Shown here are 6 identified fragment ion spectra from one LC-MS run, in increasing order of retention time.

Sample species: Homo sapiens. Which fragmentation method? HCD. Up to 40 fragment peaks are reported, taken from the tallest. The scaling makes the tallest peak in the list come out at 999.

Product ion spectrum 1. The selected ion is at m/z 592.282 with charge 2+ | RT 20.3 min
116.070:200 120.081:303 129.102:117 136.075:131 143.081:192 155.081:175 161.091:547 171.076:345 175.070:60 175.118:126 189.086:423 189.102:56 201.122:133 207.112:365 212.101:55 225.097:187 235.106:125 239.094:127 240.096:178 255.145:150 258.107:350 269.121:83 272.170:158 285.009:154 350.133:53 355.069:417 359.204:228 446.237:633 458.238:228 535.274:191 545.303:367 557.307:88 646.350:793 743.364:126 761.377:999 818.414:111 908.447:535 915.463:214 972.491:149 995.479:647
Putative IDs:
1. TSSFDTVSSPR, probability 99%
Modifications: none
Monoisotopic mass: 1182.5517 Da
From protein: Cubilin (CUBN, O60494)
Fragment annotation: 761.377 -> y7 | 646.350 -> y6 | 995.479 -> y9 | 446.237 -> y4 | 161.091 -> a2 | 908.447 -> y8 | 189.086 -> b2 | 545.303 -> y5 | 207.112 -> internal-SF-CO | 258.107 -> b3-H2O | 171.076 -> b2-H2O | 120.081 -> immonium F | 359.204 -> y3 | 272.170 -> y2 | 255.145 -> y2-NH3 | 201.122 -> internal-TV | 175.118 -> y1 | 743.364 -> y7-H2O | 235.106 -> internal-SF | 175.070 -> internal-SS | 350.133 -> internal-SFD

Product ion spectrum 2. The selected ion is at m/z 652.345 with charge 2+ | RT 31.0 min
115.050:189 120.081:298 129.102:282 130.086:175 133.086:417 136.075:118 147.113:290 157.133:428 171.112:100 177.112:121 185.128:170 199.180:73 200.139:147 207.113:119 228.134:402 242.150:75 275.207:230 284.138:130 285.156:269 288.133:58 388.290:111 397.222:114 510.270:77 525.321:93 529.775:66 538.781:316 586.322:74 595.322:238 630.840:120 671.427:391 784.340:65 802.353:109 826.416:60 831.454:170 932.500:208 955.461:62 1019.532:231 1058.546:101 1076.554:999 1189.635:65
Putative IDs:
1. [Carbamyl]-AIGSTC[Carbamidomethyl]PWLKK, probability 99%
Modifications: carbamylation on the N-terminus and carbamidomethylation on C6
Monoisotopic mass: 1302.6754 Da
From protein: Protein AMBP (AMBP, P02760)
Fragment annotation: 1076.554 -> y9 | 228.134 -> b2 | 671.427 -> y5 | 538.781 -> y9(2+) | 147.113 -> y1 | 129.102 -> y1-H2O | 285.156 -> b3 | 595.322 -> y10(2+) | 1019.532 -> y8 | 275.207 -> y2 | 932.500 -> y7 | 115.050 -> b1 | 130.086 -> y1-NH3 | 831.454 -> y6 | 200.139 -> a2 | 284.138 -> internal-PW | 397.222 -> internal-PWL | 388.290 -> y3 | 1058.546 -> y9-H2O | 171.112 -> internal-IG | 525.321 -> internal-PWLK | 510.270 -> y8(2+) | 586.322 -> y10-H2O(2+) | 529.775 -> y9-H2O(2+) | 1189.635 -> y10

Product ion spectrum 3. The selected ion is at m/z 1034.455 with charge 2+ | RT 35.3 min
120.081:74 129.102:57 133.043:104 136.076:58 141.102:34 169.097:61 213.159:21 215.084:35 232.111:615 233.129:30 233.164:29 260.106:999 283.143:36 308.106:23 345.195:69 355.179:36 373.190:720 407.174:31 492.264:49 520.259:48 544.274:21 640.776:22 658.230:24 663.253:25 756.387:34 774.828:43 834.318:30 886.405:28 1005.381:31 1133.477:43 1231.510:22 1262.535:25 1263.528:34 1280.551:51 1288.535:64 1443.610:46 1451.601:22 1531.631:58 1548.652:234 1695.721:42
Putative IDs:
1. C[Carbamidomethyl]VLFPYGGC[Carbamidomethyl]QGNGNKFYS, probability 90%
Modifications: carbamidomethylation on C1 and carbamidomethylation on C9
Monoisotopic mass: 2066.8979 Da
From protein: Protein AMBP (AMBP, P02760)
Fragment annotation: 260.106 -> b2 | 373.190 -> b3 | 232.111 -> a2 | 1548.652 -> y14 | 133.043 -> a1 | 120.081 -> immonium F | 345.195 -> a3 | 1288.535 -> y12 | 1531.631 -> y14-NH3 | 136.076 -> immonium Y | 492.264 -> a4 | 520.259 -> b4 | 774.828 -> y14(2+) | 1695.721 -> y15 | 355.179 -> b3-H2O | 886.405 -> y8 | 663.253 -> internal-PYGGC[Carbamidomethyl]Q | 1451.601 -> y13 | 1231.510 -> y11 | 213.159 -> internal-VL | 544.274 -> y4

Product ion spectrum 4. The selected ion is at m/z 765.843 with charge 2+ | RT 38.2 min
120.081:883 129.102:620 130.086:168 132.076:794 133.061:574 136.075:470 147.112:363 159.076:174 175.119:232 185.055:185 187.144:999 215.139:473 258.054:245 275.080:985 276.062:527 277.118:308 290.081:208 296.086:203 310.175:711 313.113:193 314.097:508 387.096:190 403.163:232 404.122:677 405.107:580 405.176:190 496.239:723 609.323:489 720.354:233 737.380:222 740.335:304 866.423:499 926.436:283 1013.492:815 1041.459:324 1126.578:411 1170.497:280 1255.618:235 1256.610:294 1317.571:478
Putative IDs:
1. N[Deamidated]C[Carbamidomethyl]ELFEQLGEYK, probability 95%
2. NC[Carbamidomethyl]ELFEQLGEYK selected as M+1, probability 5%
Either deamidation, or the instrument picked a heavier isotope.
Modifications: deamidation on N1 and carbamidomethylation on C2
Monoisotopic mass: 1529.6708 Da
From protein: Albumin (ALB, P02768)
Fragment annotation for the leading candidate: 120.081 -> immonium F | 1013.492 -> y8 | 496.239 -> y4 | 310.175 -> y2 | 129.102 -> y1-H2O | 405.107 -> b3 | 276.062 -> b2 | 866.423 -> y7 | 609.323 -> y5 | 136.075 -> immonium Y | 1126.578 -> y9 | 147.112 -> y1 | 277.118 -> internal-FE | 1256.610 -> y10 isotope | 258.054 -> b2-H2O | 1255.618 -> y10 | 720.354 -> y6-NH3 | 403.163 -> internal-C[Carbamidomethyl]EL | 737.380 -> y6 | 290.081 -> internal-C[Carbamidomethyl]E | 387.096 -> b3-H2O | 405.176 -> internal-FEQ | 130.086 -> y1-NH3

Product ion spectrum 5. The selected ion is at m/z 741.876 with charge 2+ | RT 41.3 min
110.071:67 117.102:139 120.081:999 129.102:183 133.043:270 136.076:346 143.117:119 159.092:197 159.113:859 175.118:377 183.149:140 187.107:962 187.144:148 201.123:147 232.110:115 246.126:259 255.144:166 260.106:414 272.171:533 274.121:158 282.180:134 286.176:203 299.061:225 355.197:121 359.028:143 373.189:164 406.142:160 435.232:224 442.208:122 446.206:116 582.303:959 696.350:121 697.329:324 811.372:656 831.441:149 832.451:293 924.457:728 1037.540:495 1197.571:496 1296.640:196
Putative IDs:
1. SVVC[Carbamidomethyl]LLNN[Deamidated]FYPR, probability 85%
2. SVVC[Carbamidomethyl]LLN[Deamidated]NFYPR, probability 10%
Same sequence; the site is what is uncertain.
Modifications: carbamidomethylation on C4 and deamidation on N8
Monoisotopic mass: 1481.7337 Da
Fragment annotation for the leading candidate: 120.081 -> immonium F | 187.107 -> b2 | 582.303 -> y4 | 159.113 -> a2 | 924.457 -> y7 | 811.372 -> y6 | 272.171 -> y2 | 1197.571 -> y9 | 1037.540 -> y8 | 260.106 -> internal-VC[Carbamidomethyl] | 175.118 -> y1 | 136.076 -> immonium Y | 697.329 -> y5 | 133.043 -> immonium C(cam) | 246.126 -> internal-C[Carbamidomethyl]L-CO | 435.232 -> y3 | 286.176 -> b3 | 1296.640 -> y10 | 255.144 -> y2-NH3 | 373.189 -> internal-VC[Carbamidomethyl]L | 274.121 -> internal-C[Carbamidomethyl]L | 446.206 -> b4 | 232.110 -> internal-VC[Carbamidomethyl]-CO

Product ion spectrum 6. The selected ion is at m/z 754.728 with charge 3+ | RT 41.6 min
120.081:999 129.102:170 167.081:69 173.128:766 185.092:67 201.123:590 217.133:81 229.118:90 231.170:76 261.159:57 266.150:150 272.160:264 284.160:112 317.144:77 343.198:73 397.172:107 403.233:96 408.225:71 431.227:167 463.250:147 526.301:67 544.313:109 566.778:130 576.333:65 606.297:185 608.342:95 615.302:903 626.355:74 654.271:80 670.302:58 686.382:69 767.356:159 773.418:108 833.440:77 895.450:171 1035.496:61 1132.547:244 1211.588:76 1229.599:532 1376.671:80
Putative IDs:
1. TVAAPSVFIFPPSDEQLKSGTA, probability 99%
Modifications: none
Monoisotopic mass: 2261.1580 Da
Fragment annotation: 120.081 -> immonium F | 615.302 -> y12(2+) | 173.128 -> a2 | 201.123 -> b2 | 1229.599 -> y12 | 272.160 -> b3 | 1132.547 -> y11 | 606.297 -> y12-H2O(2+) | 431.227 -> internal-PSVF | 266.150 -> internal-PSV-H2O | 463.250 -> y5 | 566.778 -> y11(2+) | 284.160 -> internal-PSV | 544.313 -> internal-PSVFI | 773.418 -> b8 | 397.172 -> internal-PPSD | 608.342 -> b7-H2O | 654.271 -> internal-PPSDEQ | 1376.671 -> y13 | 833.440 -> y8 | 317.144 -> y4-H2O | 1211.588 -> y12-H2O | 626.355 -> b7 | 343.198 -> b4 | 408.225 -> internal-FIF | 686.382 -> y7-H2O | 167.081 -> internal-PS-H2O | 185.092 -> internal-PS | 576.333 -> y6 | 1035.496 -> y10 | 670.302 -> internal-PSDEQL | 261.159 -> internal-FI